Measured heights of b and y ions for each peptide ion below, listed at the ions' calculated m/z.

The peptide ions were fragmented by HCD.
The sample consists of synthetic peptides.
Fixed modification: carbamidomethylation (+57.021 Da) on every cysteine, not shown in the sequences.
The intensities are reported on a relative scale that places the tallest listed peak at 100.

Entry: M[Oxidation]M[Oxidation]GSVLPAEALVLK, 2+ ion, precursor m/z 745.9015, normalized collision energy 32
[147.11, 10] "y1"; [260.20, 20] "y2"; [295.08, 50] "b2";
[352.10, 14] "b3"; [359.27, 13] "y3"; [420.76, 8] "y8 2+";
[439.13, 18] "b4"; [472.35, 9] "y4"; [477.31, 3] "y9 2+";
[538.20, 10] "b5"; [543.39, 12] "y5"; [651.28, 13] "b6";
[672.43, 5] "y6"; [743.47, 4] "y7"; [819.37, 1] "b8";
[840.52, 100] "y8"; [948.42, 2] "b9"; [953.60, 34] "y9";
[1019.45, 6] "b10"; [1052.67, 13] "y10"; [1132.54, 2] "b11";
[1139.70, 8] "y11"; [1196.72, 24] "y12"; [1343.76, 1] "y13"

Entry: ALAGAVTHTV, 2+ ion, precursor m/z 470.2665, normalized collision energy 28
[110.07, 3] "H immonium"; [185.13, 100] "b2"; [219.13, 3] "y2";
[256.17, 13] "b3"; [313.19, 6] "b4"; [314.18, 3] "y6 2+";
[342.69, 1] "y7 2+"; [356.19, 23] "y3"; [378.21, 6] "y8 2+";
[384.22, 4] "b5"; [434.75, 3] "y9 2+"; [457.24, 24] "y4";
[556.31, 18] "y5"; [627.35, 12] "y6"; [684.37, 45] "y7";
[755.40, 85] "y8"; [868.49, 1] "y9"

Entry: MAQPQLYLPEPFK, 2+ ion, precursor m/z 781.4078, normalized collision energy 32
[147.11, 9] "y1"; [203.08, 19] "b2"; [294.18, 7] "y2";
[331.14, 26] "b3"; [391.23, 70] "y3"; [520.28, 3] "y4";
[616.34, 26] "y10 2+"; [617.33, 97] "y5"; [730.41, 28] "y6";
[893.48, 35] "y7"; [1006.56, 33] "y8"; [1134.62, 11] "y9";
[1231.67, 100] "y10"; [1359.73, 1] "y11"; [1430.77, 2] "y12"

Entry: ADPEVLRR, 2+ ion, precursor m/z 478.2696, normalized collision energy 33
[175.12, 9] "y1"; [272.19, 4] "y4 2+"; [385.24, 100] "y6 2+";
[442.75, 1] "y7 2+"; [444.30, 1] "y3"; [543.37, 2] "y4";
[672.42, 2] "y5"; [769.47, 1] "y6"

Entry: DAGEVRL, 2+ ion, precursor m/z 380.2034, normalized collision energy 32
[132.10, 4] "y1"; [187.07, 26] "b2"; [244.09, 3] "b3";
[288.20, 7] "y2"; [387.27, 47] "y3"; [516.31, 15] "y4";
[573.34, 100] "y5"; [644.37, 5] "y6"